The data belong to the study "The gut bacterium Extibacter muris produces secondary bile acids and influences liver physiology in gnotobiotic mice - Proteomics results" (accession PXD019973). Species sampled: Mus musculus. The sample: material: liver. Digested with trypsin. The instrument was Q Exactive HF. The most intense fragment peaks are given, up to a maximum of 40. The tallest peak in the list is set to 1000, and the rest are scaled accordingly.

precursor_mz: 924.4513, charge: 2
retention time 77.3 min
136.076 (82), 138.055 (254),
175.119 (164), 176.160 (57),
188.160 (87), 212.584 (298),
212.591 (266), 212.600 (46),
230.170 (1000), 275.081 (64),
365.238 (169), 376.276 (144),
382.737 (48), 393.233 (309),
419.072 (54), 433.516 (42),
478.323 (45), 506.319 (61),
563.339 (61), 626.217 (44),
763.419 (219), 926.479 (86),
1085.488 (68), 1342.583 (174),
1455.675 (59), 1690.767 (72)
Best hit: (+229.16)-YLGAEYMQSVGNMR
Certainty: high
PTMs: a TMT 6/10/11-plex tag on the N-terminus
Chemical formula: C77[13C]4H127N20[15N]O24S2
Share of listed intensity explained: 63%
Backbone bonds with an ion: 6 of 13
Species: Mus musculus
Residues whose order the peaks leave open: A4-E5, M7-M13
Fragment matches: 136.076 imm Y, 175.119 y1, 230.170 intact tag, 365.238 a1, 393.233 b1, 478.323 a2, 506.319 b2, 563.339 b3, 763.419 b5, 926.479 b6, 1085.488 y9, 1342.583 y12, 1455.675 y13